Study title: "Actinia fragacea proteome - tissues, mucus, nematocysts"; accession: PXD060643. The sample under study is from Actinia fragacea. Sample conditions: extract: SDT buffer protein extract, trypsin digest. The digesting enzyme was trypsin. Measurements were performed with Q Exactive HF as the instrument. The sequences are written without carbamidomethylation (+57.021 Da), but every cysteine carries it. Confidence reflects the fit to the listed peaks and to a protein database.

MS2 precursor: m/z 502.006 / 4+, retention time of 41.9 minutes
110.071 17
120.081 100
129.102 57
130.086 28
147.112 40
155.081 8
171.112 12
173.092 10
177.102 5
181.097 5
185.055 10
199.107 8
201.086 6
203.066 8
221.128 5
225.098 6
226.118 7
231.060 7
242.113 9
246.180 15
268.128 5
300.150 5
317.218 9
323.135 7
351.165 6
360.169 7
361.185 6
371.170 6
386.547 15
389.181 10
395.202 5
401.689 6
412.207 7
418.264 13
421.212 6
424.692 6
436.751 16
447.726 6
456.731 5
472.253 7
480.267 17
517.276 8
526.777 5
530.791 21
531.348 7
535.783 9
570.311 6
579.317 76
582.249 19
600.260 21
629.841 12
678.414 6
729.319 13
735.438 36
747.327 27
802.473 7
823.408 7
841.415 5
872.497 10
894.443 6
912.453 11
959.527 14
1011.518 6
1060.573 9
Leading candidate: DN[+0.9840]KPGSFTPTSHGFLTAVK
Match probability: 0.95
Monoisotopic mass: 2003.9953 Da; Explained intensity: 80%; Neutral mass: 2003.995 Da
What each peak is:
Imm-F: 120.081
y11(2+): 579.317
y1-H2O: 129.102
y1: 147.112
y7: 735.438
y1-NH3: 130.086
b7: 747.327
b6: 600.260
y10(2+): 530.791
b6-H2O: 582.249
y9(2+): 480.267
Imm-H: 110.071
y8(2+): 436.751
y2: 246.180
y11(3+): 386.547
y9: 959.527
y4: 418.264
b7-H2O: 729.319
AV internal: 171.112
y12(2+): 629.841
y8: 872.497
TA internal: 173.092
PGSF internal: 389.181
PGS internal: 242.113
y3: 317.218
y10: 1060.573
TP internal: 199.107
PG internal: 155.081
a2: 203.066
y5: 531.348
b2: 231.060
y11-H2O(2+): 570.311
y6: 678.414
SH internal: 225.098
b8(2+): 424.692
TP-H2O internal: 181.097